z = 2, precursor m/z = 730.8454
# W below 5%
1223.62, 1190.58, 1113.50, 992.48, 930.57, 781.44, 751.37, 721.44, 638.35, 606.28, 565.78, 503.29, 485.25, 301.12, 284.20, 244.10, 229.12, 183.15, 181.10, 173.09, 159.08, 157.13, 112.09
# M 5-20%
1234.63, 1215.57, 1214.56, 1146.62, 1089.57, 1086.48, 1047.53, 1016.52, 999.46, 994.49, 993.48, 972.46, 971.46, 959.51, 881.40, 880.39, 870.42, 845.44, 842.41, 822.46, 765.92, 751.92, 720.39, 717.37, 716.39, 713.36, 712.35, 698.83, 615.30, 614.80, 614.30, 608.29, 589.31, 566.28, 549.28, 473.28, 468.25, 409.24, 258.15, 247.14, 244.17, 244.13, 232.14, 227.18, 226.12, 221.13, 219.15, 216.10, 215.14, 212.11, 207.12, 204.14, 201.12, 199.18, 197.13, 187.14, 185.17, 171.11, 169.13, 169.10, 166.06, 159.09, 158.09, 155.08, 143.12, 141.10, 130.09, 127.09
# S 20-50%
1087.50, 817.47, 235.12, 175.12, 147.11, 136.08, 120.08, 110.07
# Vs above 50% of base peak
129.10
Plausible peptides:
  FVTNEGTYGPYGR 0.99
Calculated mass: 1459.6732 Da
Precursor mass error: +2.1 ppm
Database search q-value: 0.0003
Source protein: Dirigent protein (ver2, O80370)
Residues: 252-264
Precursor neutral mass: 1459.676 Da
Order taken from the database: F1-V2, G6-T7, G9-Y11
Marked peaks: y1 175.12, y2 232.14, y5 549.28, y6 712.35, y8 870.42, y9 999.46, y10 1113.50, y11 1214.56, b2 247.14, y1-NH3 158.09, a2 219.15, imm. R-NH3 112.09, imm. F 120.08, imm. Y 136.08, y11+i 1215.57

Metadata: The digest was prepared with trypsin. The fragmentation method was HCD.